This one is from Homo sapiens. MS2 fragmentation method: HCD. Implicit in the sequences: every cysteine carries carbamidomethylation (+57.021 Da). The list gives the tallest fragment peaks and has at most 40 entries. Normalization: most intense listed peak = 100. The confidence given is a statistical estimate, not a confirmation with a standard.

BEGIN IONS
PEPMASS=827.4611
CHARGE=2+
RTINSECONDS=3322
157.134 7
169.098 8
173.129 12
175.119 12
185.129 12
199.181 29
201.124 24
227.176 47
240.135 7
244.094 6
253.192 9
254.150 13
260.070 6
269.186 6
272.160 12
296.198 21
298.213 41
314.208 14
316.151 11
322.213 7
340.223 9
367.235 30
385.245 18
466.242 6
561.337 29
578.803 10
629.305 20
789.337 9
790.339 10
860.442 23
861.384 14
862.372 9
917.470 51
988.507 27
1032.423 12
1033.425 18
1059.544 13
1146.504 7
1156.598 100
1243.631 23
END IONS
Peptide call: LLALSPAAGPSDLTATR, secure, 99%
Modifications: none
Calculated monoisotopic mass: 1652.9097 Da
Error: -1.3 ppm
Share of listed intensity explained: 71%
Organism: Homo sapiens
Residues whose order the peaks leave open: P10-D12, L13-T16
Annotated peaks: int. LA-CO at 157.134, int. PA at 169.098, int. LS-CO at 173.129, y1 at 175.119, int. LA at 185.129, a2 at 199.181, int. LS at 201.124, b2 at 227.176, int. PAA at 240.135, int. ALS-H2O at 254.150, int. ALS at 272.160, b3 at 298.213, int. SDL at 316.151, int. LALS at 385.245, y5 at 561.337, y12^2+ at 578.803, y8 at 860.442, y9 at 917.470, y10 at 988.507, y11 at 1059.544, y12 at 1156.598, y13 at 1243.631